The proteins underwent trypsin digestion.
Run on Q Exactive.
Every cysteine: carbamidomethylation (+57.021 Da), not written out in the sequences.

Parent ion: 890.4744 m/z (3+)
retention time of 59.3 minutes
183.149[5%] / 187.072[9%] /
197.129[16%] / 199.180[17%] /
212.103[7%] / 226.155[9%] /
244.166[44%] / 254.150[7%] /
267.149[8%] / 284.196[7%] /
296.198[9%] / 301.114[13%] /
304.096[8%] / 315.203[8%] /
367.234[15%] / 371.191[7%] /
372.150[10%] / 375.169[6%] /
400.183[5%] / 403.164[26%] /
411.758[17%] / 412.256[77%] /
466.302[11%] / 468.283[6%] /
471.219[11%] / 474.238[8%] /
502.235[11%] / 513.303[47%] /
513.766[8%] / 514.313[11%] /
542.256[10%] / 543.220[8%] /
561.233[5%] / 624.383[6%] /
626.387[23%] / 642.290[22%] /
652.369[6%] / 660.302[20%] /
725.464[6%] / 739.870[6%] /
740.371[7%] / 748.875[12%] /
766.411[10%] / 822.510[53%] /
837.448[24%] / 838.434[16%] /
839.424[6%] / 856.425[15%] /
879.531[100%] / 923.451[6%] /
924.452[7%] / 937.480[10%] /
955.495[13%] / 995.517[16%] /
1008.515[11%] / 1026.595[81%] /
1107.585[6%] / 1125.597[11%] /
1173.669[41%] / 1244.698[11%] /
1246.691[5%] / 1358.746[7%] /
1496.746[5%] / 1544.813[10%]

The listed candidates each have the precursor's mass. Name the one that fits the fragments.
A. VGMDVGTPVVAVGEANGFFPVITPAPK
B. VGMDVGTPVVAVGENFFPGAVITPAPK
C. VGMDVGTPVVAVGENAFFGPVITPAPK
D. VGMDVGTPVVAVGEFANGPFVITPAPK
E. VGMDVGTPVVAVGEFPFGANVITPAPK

Choice C, VGMDVGTPVVAVGENAFFGPVITPAPK.

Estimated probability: 99%
Explained peaks:
- 244.166: y2
- 315.203: y3
- 412.256: y4
- 513.303: y5
- 626.387: y6
- 822.510: y8
- 411.758: y8^2+
- 879.531: y9
- 1026.595: y10
- 1173.669: y11
- 1244.698: y12
- 1358.746: y13
- 1544.813: y15
- 403.164: b4
- 502.235: b5
- 660.302: b7
- 856.425: b9
- 955.495: b10
- 1125.597: b12
- 1496.746: b16
- 226.155: y2-H2O
- 642.290: b7-H2O
- 937.480: b10-H2O
- 1008.515: b11-H2O
- 1107.585: b12-H2O
- 375.169: a4
- 474.238: a5
- 187.072: internal GE
- 197.129: internal PV
- 254.150: internal GPV
- 296.198: internal PVV
- 301.114: internal GEN
- 304.096: internal GMD
- 367.234: internal PVVA
- 372.150: internal GENA
- 400.183: internal VGEN
- 466.302: internal PVVAV